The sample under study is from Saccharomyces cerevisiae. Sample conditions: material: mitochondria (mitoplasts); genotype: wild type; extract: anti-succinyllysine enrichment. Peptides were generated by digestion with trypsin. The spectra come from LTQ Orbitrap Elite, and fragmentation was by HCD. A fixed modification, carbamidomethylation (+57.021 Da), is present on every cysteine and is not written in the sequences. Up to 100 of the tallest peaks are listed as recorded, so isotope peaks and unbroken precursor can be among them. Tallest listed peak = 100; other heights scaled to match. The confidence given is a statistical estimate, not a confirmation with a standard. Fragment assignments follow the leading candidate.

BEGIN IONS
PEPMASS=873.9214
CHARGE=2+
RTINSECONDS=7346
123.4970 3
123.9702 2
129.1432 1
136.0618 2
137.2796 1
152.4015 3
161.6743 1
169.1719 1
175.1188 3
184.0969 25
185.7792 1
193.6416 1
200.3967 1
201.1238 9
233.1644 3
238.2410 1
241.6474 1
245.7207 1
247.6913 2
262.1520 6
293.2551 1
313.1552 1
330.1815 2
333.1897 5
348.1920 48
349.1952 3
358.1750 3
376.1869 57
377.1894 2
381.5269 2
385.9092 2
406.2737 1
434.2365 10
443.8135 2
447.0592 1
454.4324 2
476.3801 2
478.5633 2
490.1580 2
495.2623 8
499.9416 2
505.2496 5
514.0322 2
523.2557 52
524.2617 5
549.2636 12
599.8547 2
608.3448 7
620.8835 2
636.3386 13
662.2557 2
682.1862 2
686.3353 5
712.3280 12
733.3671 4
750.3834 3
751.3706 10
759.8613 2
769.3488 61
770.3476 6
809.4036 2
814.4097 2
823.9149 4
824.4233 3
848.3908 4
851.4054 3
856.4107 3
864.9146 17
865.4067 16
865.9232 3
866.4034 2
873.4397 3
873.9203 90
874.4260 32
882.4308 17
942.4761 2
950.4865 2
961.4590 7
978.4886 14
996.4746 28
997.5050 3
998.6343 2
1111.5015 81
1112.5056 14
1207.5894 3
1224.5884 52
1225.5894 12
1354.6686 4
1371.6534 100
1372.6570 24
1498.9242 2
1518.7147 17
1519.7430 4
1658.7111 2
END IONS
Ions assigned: y12 1371.6534 | p^2+ 873.9203 | y10 1111.5015 | y7 769.3488 | b2 376.1869 | b3 523.2557 | y11 1224.5884 | a2 348.1920 | p^2+ M+1 874.4260 | y9 996.4746 | y12 M+1 1372.6570 | y8 882.4308 | p-18^2+ 864.9146 | y13 1518.7147 | b7 978.4886 | y10 M+1 1112.5056 | b4 636.3386 | y11 M+1 1225.5894 | y6 712.3280 | y5 549.2636 | b5 751.3706 | y4 434.2365 | a1 201.1238 | a3 495.2623 | b7-17 961.4590 | a4 608.3448 | y7 M+1 770.3476 | y2 262.1520 | y3 333.1897 | y12^2+ 686.3353 | b3-18 505.2496 | b3 M+1 524.2617 | b6-17 848.3908 | b2-18 358.1750 | y1 175.1188 | a2 M+1 349.1952 | y13^2+ 759.8613 | b2 M+1 377.1894
Possible identities:
1. K(succ)FFIDNLGYDTASR 99%
Formula: C79H115N19O26; Calculated monoisotopic mass: 1745.8261 Da; Precursor mass error: +1.2 ppm; Bond coverage: 13 of 13; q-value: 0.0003; Species: Saccharomyces cerevisiae